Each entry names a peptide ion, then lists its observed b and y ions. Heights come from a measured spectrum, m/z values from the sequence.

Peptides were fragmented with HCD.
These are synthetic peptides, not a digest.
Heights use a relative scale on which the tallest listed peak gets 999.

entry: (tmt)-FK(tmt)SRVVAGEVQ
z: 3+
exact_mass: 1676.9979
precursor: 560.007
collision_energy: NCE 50
m_z: [147.076, 246.145, 367.752, 377.239, 411.268, 489.318, 538.853, 588.387, 623.905, 652.416, 716.937, 821.529]
RelativeIntensity: [999, 70, 105, 105, 88, 140, 35, 53, 70, 70, 35, 18]
ion: ["y1", "y2", "b2++", "b1", "b3++", "b4++", "b5++", "b6++", "b7++", "b8++", "b9++", "b3"]

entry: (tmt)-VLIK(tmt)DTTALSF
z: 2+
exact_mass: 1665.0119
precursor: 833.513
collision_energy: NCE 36
m_z: [166.086, 253.118, 329.239, 442.323, 514.349, 555.407, 564.873, 615.397, 650.916, 707.458, 750.974, 912.665, 1027.692, 1111.620, 1128.739, 1224.704, 1229.787, 1300.824, 1337.788]
RelativeIntensity: [50, 80, 300, 230, 789, 150, 240, 689, 999, 430, 190, 10, 40, 60, 20, 40, 30, 30, 70]
ion: ["y1", "y2", "b1", "b2", "b5++", "b3", "b6++", "b7++", "b8++", "b9++", "b10++", "b4", "b5", "y8", "b6", "y9", "b7", "b8", "y10"]

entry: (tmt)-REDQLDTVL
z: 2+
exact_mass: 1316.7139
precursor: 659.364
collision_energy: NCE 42
m_z: [132.102, 231.170, 379.703, 386.271, 436.245, 493.759, 515.314, 544.283, 593.817, 630.341, 758.399, 871.484, 986.510, 1087.558]
RelativeIntensity: [40, 40, 200, 40, 80, 999, 20, 100, 10, 190, 60, 20, 170, 20]
ion: ["y1", "y2", "b4++", "b1", "b5++", "b6++", "b2", "b7++", "b8++", "b3", "b4", "b5", "b6", "b7"]

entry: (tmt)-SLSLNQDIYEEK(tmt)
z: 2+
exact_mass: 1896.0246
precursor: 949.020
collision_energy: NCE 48
m_z: [317.202, 376.276, 430.286, 505.318, 517.318, 630.402, 634.361, 744.445, 797.424, 872.504, 987.531]
RelativeIntensity: [999, 360, 549, 210, 719, 150, 90, 80, 100, 80, 240]
ion: ["b1", "y1", "b2", "y2", "b3", "b4", "y3", "b5", "y4", "b6", "b7"]

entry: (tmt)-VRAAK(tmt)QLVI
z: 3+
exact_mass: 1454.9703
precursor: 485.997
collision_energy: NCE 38
m_z: [132.102, 231.170, 243.174, 329.239, 485.340, 486.326, 492.840, 556.377, 556.869, 564.377, 613.411, 627.414, 662.945]
RelativeIntensity: [40, 40, 30, 20, 30, 999, 50, 20, 90, 10, 80, 20, 10]
ion: ["y1", "y2", "b2++", "b1", "b2", "y7++", "b5++", "b3", "b6++", "y8++", "b7++", "b4", "b8++"]